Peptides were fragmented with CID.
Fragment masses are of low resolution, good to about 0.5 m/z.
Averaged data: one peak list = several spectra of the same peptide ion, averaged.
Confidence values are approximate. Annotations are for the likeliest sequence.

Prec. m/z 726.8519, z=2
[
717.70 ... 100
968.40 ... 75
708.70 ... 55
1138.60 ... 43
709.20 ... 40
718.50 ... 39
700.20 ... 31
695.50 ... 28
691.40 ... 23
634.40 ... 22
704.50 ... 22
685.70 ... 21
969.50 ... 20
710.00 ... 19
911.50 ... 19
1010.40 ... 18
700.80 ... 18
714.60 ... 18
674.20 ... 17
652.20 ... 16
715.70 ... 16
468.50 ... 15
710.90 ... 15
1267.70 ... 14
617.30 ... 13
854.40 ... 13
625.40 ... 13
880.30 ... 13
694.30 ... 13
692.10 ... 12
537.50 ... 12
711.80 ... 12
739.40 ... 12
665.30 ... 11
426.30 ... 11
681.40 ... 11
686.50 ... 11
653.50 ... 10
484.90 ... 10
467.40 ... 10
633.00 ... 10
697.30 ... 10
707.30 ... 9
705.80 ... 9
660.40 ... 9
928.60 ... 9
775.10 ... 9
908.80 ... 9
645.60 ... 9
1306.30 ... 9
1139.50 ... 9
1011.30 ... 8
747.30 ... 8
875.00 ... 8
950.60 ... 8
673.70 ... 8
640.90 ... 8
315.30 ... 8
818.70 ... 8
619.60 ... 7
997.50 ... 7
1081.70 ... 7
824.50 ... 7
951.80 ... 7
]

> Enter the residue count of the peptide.
14 amino acid residues.

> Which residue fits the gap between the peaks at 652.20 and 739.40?
The step is 87.20; serine (S) has residue mass 87.03 and matches it.

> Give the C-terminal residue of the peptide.
It is lysine (K).

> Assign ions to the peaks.
y6+ = 652.20; y7+ = 739.40; y8+ = 854.40; y9+ = 968.40; y9++ = 484.90; y10+ = 1081.70; y11+ = 1138.60; y12+ = 1267.70; b3+ = 315.30; b7-NH3+ = 697.30; y6-H2O+ or y12++ = 634.40; precursor-H2O++ = 717.70; y9+ iso1 = 969.50; y11+ iso1 = 1139.50

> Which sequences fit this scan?
NAEGINDSGSFTLK
Estimated probability: 99%

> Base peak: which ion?
Peak at m/z 717.70, assigned precursor-H2O++: the whole peptide after loss of water.